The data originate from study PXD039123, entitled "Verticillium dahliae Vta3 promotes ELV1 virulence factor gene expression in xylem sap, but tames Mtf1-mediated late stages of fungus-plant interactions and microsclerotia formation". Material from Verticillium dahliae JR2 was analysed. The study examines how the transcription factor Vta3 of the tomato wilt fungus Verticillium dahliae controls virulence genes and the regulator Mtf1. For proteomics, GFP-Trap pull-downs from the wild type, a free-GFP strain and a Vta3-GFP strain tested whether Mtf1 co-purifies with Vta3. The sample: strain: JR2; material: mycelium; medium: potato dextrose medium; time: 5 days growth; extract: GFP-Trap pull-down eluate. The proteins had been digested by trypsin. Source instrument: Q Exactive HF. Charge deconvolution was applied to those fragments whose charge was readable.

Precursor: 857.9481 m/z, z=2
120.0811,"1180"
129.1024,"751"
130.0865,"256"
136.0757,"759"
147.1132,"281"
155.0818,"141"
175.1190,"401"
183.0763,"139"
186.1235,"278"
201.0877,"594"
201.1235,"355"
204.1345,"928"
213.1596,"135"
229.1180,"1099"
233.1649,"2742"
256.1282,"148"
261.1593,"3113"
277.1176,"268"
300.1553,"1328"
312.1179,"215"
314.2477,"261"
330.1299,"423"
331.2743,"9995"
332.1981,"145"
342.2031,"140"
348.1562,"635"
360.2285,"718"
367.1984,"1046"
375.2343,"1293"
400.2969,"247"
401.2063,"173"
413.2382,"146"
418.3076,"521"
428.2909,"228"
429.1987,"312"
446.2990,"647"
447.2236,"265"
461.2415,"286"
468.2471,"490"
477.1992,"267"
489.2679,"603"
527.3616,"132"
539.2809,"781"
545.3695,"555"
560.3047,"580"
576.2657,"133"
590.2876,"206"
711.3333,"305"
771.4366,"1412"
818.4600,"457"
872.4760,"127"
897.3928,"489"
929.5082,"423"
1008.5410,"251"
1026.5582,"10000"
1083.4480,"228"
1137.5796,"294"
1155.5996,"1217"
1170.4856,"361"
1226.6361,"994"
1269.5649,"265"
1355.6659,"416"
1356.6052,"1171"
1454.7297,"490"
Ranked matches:
* FIVEAEPGTPLADLSR (0.90)
Modifications: none
Elemental formula: C77H123N19O25
Bonds covered: 10 of 15
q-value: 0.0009
Precursor neutral mass: 1713.882 Da
Fragment annotation:
mz,ion
1026.5582,y10
261.1593,b2
233.1649,a2
771.4366,y7
300.1553,int(VEA)
375.2343,y3
1155.5996,y11
120.0811,immonium F
229.1180,int(VE)
1226.6361,y12
360.2285,b3
489.2679,b4
201.0877,int(EA)
560.3047,b5
1454.7297,y14
330.1299,int(EAE)
929.5082,y9
1355.6659,y13
175.1190,y1
201.1235,int(LS)
429.1987,int(VEAE)
1137.5796,y11-H2O
1008.5410,y10-H2O
312.1179,int(EAE-H2O)
256.1282,int(PGT)
413.2382,int(IVEA)
155.0818,int(PG)
342.2031,int(IVE)
183.0763,int(EA-H2O)
213.1596,int(IV)
872.4760,y8